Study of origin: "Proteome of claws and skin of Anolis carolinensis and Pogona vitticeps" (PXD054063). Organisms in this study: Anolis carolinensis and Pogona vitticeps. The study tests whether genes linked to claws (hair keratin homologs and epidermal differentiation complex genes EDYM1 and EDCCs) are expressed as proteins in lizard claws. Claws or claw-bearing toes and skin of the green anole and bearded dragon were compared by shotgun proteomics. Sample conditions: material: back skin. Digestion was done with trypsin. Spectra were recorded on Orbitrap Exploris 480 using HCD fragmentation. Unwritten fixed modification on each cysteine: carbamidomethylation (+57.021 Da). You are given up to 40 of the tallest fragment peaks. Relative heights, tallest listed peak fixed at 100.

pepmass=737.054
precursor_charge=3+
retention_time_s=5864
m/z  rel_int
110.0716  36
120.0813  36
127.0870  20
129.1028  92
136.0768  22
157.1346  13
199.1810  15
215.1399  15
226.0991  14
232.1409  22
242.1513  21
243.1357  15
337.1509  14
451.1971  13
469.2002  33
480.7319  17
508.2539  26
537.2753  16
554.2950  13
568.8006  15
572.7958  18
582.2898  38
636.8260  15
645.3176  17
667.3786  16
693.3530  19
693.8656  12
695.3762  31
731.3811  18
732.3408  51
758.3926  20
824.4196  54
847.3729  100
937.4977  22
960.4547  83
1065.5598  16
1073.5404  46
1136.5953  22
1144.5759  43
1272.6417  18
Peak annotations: 110.0716 = imm H, 120.0813 = imm F, 215.1399 = internal IE-CO, 226.0991 = b4-H2O²⁺, 232.1409 = y2, 242.1513 = internal LQ, 243.1357 = internal IE, 337.1509 = b3-NH3, 451.1971 = b4-H2O, 469.2002 = b4, 480.7319 = y8²⁺, 508.2539 = y4, 537.2753 = y9²⁺, 554.2950 = a5, 568.8006 = b10²⁺, 572.7958 = y10²⁺, 582.2898 = b5, 636.8260 = y11²⁺, 645.3176 = y5, 667.3786 = a6, 693.3530 = y12²⁺, 695.3762 = b6, 731.3811 = p-NH3³⁺, 732.3408 = y6, 824.4196 = b7, 847.3729 = y7, 937.4977 = b8, 960.4547 = y8, 1065.5598 = b9, 1073.5404 = y9, 1136.5953 = b10, 1144.5759 = y10, 1272.6417 = y11
Sequence: (pyro)-QNKDLIELQALIDSHFEGR
Posterior probability: 0.99
Also possible: none in contention
Formula: C97H153N27O32
Calculated monoisotopic mass: 2208.1175 Da
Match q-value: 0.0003
Protein: Troponin T, fast skeletal muscle (TNNT3, A0ABM5FL80)
Position in protein: 47-65
Protein's organism: Pogona vitticeps
Precursor neutral mass: 2208.140 Da
Residues whose order the peaks leave open: Q1-D4, F16-E17, G18-R19